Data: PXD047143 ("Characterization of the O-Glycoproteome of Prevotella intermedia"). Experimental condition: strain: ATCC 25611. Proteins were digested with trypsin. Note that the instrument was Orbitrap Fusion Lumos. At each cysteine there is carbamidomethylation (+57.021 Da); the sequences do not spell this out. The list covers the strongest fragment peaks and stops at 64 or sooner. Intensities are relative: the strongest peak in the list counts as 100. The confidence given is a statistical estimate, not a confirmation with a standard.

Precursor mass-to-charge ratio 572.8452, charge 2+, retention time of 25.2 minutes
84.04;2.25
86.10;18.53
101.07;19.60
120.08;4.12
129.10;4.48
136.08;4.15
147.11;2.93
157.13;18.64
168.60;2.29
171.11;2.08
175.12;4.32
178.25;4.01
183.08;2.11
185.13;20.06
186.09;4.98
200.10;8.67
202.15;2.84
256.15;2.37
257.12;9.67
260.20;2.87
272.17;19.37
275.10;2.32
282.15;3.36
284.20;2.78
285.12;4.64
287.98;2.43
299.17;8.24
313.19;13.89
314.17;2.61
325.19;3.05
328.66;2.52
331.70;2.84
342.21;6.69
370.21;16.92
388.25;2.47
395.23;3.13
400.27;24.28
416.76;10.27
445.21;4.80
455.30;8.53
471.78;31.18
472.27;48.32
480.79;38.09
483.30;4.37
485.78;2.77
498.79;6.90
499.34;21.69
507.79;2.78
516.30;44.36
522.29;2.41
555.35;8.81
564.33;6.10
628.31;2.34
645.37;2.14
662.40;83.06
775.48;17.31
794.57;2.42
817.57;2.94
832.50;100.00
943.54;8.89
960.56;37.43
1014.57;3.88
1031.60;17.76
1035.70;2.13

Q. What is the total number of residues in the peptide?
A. 10 residues long.

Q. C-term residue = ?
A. R (arginine).

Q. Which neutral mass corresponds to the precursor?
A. In daltons, 1143.676, from (m/z − 1.00728) × 2.

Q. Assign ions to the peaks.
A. 832.50 y7, 662.40 y5, 472.27 y8-NH3^2+, 516.30 y9^2+, 480.79 y8^2+, 960.56 y8, 400.27 y3, 499.34 y4, 185.13 b2, 101.07 imm(Q), 272.17 y2, 157.13 a2, 86.10 imm(L/I), 1031.60 y9, 775.48 y6, 370.21 b4, 313.19 b3, 416.76 y7^2+, 257.12 internal AQG, 943.54 y8-NH3, 200.10 internal AQ, 455.30 a5, 299.17 internal QGI, 342.21 a4, 564.33 prec-NH3^2+, 186.09 internal QG, 483.30 b5, 175.12 y1, 136.08 imm(Y), 1014.57 y9-NH3, 331.70 y5^2+, 507.79 y9-NH3^2+, 388.25 y6^2+, 84.04 imm(Q-NH3), 645.37 y5-NH3, 171.11 internal GI

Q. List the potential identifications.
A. IAQGIYVKPR (prob. 0.99)

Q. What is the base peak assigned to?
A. The peak at m/z 832.50 comes from y7, that is, the last 7 residues (GIYVKPR), charge 1+.

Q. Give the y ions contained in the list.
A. y1, y2, y3, y4, y5, y6, y7, y8 and y9.

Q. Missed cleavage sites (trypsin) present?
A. Zero missed sites.